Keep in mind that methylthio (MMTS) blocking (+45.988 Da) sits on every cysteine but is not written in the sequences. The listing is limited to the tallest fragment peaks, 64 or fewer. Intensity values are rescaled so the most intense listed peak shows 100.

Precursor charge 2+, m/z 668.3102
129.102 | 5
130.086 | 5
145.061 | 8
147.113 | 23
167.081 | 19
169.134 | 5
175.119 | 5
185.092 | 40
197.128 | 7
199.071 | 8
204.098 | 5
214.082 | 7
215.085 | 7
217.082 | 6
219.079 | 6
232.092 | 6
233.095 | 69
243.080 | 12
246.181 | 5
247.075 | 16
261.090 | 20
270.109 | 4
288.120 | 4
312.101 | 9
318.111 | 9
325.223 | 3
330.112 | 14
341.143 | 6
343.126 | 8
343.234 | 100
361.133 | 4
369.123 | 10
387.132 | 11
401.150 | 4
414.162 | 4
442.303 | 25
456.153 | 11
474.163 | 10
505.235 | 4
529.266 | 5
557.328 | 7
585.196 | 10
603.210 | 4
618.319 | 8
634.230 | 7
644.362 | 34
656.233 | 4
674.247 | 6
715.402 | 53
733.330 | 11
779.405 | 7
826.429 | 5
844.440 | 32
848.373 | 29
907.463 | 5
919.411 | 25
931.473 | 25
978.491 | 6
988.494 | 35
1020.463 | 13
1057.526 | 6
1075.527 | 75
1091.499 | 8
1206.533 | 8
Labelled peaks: 147.113 [y1]; 246.181 [y2]; 343.234 [y3]; 442.303 [y4]; 557.328 [y5]; 644.362 [y6]; 715.402 [y7]; 844.440 [y8]; 931.473 [y9]; 988.494 [y10]; 1075.527 [y11]; 261.090 [b2]; 129.102 [y1-H2O]; 130.086 [y1-NH3]; 325.223 [y3-H2O]; 826.429 [y8-H2O]; 529.266 [y11-H2O^2]; 243.080 [b2-H2O]; 330.112 [b3-H2O]; 387.132 [b4-H2O]; 474.163 [b5-H2O]; 603.210 [b6-H2O]; 674.247 [b7-H2O]; 233.095 [a2]; 145.061 [SG internal]; 169.134 [VP-CO internal]; 197.128 [VP internal]; 199.071 [SE-H2O internal]; 214.082 [SGS-H2O internal]; 217.082 [SE internal]; 219.079 [MS internal]; 232.092 [SGS internal]; 270.109 [SEA-H2O internal]; 288.120 [SEA internal]; 361.133 [SGSE internal]
Putative IDs:
  EMSGSEASDVPVK (prob. 0.99)
Modifications: none
Molecular formula: C54H90N14O23S
Share of listed intensity explained: 68%
Bonds covered: 11 of 12
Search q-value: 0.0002
Neutral mass: 1334.606 Da
Residues the ladder does not order: E1-M2

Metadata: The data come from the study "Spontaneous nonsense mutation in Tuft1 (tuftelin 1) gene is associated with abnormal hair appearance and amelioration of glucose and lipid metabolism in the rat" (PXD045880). Sample species: Rattus norvegicus. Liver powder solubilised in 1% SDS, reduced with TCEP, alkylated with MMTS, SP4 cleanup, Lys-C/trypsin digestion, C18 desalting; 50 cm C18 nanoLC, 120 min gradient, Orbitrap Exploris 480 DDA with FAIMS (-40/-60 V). Sample details: strain: BXH6 recombinant inbred; material: liver; genotype: wild type. The protease used was trypsin. Acquired on Orbitrap Exploris 480 with HCD.